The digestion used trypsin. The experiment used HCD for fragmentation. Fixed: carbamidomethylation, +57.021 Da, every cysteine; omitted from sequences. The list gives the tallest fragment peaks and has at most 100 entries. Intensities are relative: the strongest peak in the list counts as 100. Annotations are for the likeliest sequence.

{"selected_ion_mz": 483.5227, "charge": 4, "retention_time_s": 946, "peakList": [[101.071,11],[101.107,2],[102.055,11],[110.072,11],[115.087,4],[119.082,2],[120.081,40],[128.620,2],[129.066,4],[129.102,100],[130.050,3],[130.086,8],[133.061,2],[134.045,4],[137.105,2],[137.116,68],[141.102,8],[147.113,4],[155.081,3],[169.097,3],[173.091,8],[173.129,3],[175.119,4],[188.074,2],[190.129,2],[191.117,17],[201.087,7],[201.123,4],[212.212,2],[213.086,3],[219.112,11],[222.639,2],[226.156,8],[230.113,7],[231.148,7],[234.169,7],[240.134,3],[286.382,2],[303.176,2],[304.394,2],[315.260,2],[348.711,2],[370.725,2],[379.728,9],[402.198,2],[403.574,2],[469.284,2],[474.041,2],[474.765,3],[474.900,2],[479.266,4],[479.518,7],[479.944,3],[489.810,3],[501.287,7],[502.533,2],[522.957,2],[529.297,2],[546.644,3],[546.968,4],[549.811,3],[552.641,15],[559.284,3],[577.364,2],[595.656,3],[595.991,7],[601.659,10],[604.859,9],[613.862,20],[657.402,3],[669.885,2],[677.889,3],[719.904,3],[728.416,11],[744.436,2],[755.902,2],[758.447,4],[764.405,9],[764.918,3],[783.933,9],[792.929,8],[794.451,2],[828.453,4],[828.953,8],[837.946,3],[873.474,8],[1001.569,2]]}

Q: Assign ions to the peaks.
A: 101.07 is imm(Q); 101.11 is a1; 102.06 is imm(E); 120.08 is imm(F); 129.10 is y1-H2O; 130.09 is y1-NH3; 147.11 is y1; 230.11 is b4-NH3++; 370.73 is y6-H2O++; 379.73 is y6++; 479.27 is prec-NH3++++; 479.52 is prec-NH3++++ M+1; 501.29 is y8++; 552.64 is b14+++; 559.28 is b5-H2O; 595.66 is b15+++; 601.66 is y15+++; 604.86 is y10-H2O++; 613.86 is y10++; 657.40 is y5; 677.89 is y11++; 719.90 is y12-NH3++; 728.42 is y12++; 755.90 is b13-NH3++; 758.45 is y6; 764.41 is b13++; 783.93 is y13-H2O++; 792.93 is y13++; 828.45 is b14++; 828.95 is b14++ M+1; 873.47 is y7; 1001.57 is y8

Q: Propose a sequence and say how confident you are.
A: KFAETQPKKDTPRKEK
P(correct): 99%
Also possible: none

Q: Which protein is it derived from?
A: Elongation factor 1-gamma (EEF1G, P26641), residues 220 to 235.